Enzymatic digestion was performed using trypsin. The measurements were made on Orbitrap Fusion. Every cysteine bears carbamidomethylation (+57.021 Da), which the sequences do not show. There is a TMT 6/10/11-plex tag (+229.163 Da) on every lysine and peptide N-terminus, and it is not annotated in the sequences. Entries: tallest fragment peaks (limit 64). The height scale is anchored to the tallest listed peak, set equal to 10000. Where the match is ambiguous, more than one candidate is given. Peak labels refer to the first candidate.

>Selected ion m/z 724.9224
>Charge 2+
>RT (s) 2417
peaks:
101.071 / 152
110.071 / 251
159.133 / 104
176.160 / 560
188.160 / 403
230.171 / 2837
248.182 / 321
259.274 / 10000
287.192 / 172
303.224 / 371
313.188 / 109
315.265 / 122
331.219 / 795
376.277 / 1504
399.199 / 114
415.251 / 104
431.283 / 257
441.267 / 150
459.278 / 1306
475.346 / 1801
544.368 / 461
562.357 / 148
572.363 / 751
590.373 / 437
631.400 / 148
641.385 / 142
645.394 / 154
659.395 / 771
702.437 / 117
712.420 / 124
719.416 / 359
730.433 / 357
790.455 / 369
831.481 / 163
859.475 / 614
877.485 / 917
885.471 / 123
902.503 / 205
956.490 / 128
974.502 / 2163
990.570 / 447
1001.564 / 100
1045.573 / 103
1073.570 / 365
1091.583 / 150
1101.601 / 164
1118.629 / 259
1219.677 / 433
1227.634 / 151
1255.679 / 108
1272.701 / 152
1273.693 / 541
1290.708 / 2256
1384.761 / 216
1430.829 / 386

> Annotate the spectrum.
| m/z | ion |
|---|---|
| 376.277 | y1 |
| 475.346 | y2 |
| 590.373 | y3 |
| 719.416 | y4 |
| 790.455 | y5 |
| 877.485 | y6 |
| 990.570 | y7 |
| 1118.629 | y8 |
| 331.219 | b1 |
| 459.278 | b2 |
| 572.363 | b3 |
| 659.395 | b4 |
| 730.433 | b5 |
| 859.475 | b6 |
| 974.502 | b7 |
| 1073.570 | b8 |
| 1101.601 | y8-17 |
| 441.267 | b2-18 |
| 641.385 | b4-18 |
| 712.420 | b5-18 |
| 956.490 | b7-18 |
| 303.224 | a1 |
| 431.283 | a2 |
| 544.368 | a3 |
| 631.400 | a4 |
| 702.437 | a5 |
| 831.481 | a6 |
| 1045.573 | a8 |
| 101.071 | Imm-Q |
| 230.171 | whole tag |

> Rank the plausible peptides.
TQLSAEDVK
P(correct): 0.99

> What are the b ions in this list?
b1, b2, b3, b4, b5, b6, b7 and b8.